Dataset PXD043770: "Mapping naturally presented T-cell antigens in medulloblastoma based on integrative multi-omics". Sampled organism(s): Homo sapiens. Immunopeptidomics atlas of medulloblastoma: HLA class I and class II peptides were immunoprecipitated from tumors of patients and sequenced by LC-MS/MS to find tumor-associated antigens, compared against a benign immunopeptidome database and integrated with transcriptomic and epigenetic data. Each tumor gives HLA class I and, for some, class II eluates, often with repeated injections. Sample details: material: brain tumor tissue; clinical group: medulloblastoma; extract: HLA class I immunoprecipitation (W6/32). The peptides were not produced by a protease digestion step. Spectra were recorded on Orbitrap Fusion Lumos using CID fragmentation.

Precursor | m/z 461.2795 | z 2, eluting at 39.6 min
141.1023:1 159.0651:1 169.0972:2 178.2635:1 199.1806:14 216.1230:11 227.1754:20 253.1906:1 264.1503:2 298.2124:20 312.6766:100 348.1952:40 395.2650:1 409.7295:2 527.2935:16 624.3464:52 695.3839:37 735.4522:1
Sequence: LLAPPSRPA
Confidence: 0.99
Modified residues: none
Precursor mass error: +0.1 ppm
Explained intensity: 94%
Cleavages seen: 4 of 8
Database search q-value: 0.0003
Measured neutral mass: 920.544 Da
Ions assigned: 169.0972: y2-H2O, 199.1806: a2, 227.1754: b2, 264.1503: y5 2+, 298.2124: b3, 312.6766: y6 2+, 348.1952: y7 2+, 395.2650: b4, 527.2935: y5, 624.3464: y6, 695.3839: y7, 735.4522: b7